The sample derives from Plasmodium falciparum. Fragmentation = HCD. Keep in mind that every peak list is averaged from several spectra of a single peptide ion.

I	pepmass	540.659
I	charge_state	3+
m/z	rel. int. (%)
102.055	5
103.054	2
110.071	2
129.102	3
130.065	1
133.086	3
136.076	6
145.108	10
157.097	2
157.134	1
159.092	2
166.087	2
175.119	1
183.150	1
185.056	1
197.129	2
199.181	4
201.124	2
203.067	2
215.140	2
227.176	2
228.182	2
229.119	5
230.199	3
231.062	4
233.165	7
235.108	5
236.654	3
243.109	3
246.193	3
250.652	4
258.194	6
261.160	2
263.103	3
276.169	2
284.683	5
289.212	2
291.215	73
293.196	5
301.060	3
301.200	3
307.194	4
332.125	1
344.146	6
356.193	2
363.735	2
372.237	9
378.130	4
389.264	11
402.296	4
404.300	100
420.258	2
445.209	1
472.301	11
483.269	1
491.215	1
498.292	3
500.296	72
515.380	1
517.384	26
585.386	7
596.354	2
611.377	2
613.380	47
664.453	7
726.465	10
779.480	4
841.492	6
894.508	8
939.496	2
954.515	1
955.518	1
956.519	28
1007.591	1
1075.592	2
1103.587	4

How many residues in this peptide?
11 residues in total.

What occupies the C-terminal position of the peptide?
Lysine, symbol K.

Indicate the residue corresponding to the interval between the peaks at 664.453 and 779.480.
The gap equals 115.027 and corresponds to aspartate (D), which has a residue mass of 115.027.

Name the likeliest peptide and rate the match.
(+144.10)-INQIIDDFILK(+144.10) (0.99)

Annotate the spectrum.
145.108 [tag ion], 199.181 [int(II-CO)], 201.124 [int(ID-CO)], 203.067 [int(DD-CO)], 227.176 [int(II)], 229.119 [int(ID)], 230.199 [a1], 231.062 [int(DD)], 233.165 [int(FI-CO)], 235.108 [int(DF-CO)], 243.109 [int(NQ)], 258.194 [b1], 261.160 [int(FI)], 263.103 [int(DF)], 291.215 [y1], 344.146 [int(IDD)], 356.193 [int(NQI)], 372.237 [b2], 378.130 [int(DDF)], 404.300 [y2], 472.301 [a3], 483.269 [b3-NH3], 491.215 [int(IDDF)], 500.296 [b3], 517.384 [y3], 585.386 [a4], 596.354 [b4-NH3], 613.380 [b4], 664.453 [y4], 726.465 [b5], 779.480 [y5], 841.492 [b6], 894.508 [y6], 939.496 [b7-NH3], 956.519 [b7], 1007.591 [y7], 1075.592 [a8], 1103.587 [b8]